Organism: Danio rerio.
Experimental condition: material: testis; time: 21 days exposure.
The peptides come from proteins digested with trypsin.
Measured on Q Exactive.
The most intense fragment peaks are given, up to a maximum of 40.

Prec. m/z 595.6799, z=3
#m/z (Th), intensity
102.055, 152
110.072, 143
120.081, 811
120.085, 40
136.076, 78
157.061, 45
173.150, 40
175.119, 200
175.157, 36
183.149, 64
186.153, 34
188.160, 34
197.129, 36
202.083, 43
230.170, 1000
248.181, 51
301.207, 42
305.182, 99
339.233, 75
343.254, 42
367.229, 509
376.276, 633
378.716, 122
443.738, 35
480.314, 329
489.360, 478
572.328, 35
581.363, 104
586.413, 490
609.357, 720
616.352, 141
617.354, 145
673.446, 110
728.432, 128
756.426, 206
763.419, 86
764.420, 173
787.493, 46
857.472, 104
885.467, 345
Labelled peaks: [(102.055, "immonium E"), (110.072, "immonium H"), (120.081, "immonium F"), (202.083, "NS internal"), (230.170, "intact tag"), (305.182, "b3++"), (339.233, "a1"), (367.229, "b1"), (376.276, "y1"), (378.716, "b4++"), (480.314, "b2"), (489.360, "y2"), (581.363, "a3"), (586.413, "y3"), (609.357, "b3"), (673.446, "y4"), (728.432, "a4"), (756.426, "b4"), (787.493, "y5"), (857.472, "a5"), (885.467, "b5")]
Top candidate: (+229.16)-HLEFELNSPLK(+229.16)
ID confidence: 99%
Calculated monoisotopic mass: 1784.0238 Da
Bonds covered: 10 of 10
Taxon: Danio rerio
Termini: one end was not made by the enzyme
Residues whose order the peaks leave open: none